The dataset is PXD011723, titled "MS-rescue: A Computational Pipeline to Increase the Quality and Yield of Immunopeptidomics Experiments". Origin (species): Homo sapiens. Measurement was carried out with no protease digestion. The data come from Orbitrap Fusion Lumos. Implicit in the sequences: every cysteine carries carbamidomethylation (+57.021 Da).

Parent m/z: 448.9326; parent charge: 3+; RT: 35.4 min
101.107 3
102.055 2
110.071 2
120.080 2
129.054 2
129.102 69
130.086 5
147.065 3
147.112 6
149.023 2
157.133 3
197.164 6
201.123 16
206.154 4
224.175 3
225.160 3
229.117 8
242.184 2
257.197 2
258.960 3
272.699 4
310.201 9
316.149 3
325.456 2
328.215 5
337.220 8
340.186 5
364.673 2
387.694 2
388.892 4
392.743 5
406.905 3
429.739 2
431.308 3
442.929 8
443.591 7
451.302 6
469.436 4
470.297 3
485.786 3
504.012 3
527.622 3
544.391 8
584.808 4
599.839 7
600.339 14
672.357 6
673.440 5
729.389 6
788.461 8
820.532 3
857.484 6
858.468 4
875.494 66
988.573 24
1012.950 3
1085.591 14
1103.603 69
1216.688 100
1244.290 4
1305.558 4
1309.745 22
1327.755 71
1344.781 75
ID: KLDISDELRKK
Match probability: 0.99
Could also be: none found
Mods: none
Formula: C58H105N17O19
Monoisotopic mass: 1343.7773 Da
Precursor mass error: -1.0 ppm
Matched intensity: 74%
Cleavages seen: 9 of 10
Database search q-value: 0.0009
Source protein: Retinoblastoma-like protein 2 (RBL2, Q08999)
Position in protein: 857-867
Observed mass: 1343.776 Da
What each peak is:
y1 +K 147.112
y3 +RK 431.308
y4 +L 544.391
y4 2+ 272.699
y5 +E 673.440
y5 2+ 337.220
y6 +D 788.461
y7 +S 875.494
y8 +I 988.573
y9 +D 1103.603
y10 +L 1216.688
b2 +KL 242.184
b4 +DI 470.297
b6 +SD 672.357
b10 2+ 599.839
y1-H2O 129.102
y1-NH3 130.086
y2-H2O 257.197
y5-H2O 2+ 328.215
y7-H2O 857.484
y7-NH3 858.468
y7-NH3 2+ 429.739
y8-H2O 2+ 485.786
y9-H2O 1085.591
y10-NH3 2+ 600.339
b2-H2O 224.175
b2-NH3 225.160
b3-NH3 340.186
a1 101.107
p-H2O 3+ 442.929
p 1344.781
internal IS 201.123
internal LD 229.117
internal DIS 316.149
imm. E 102.055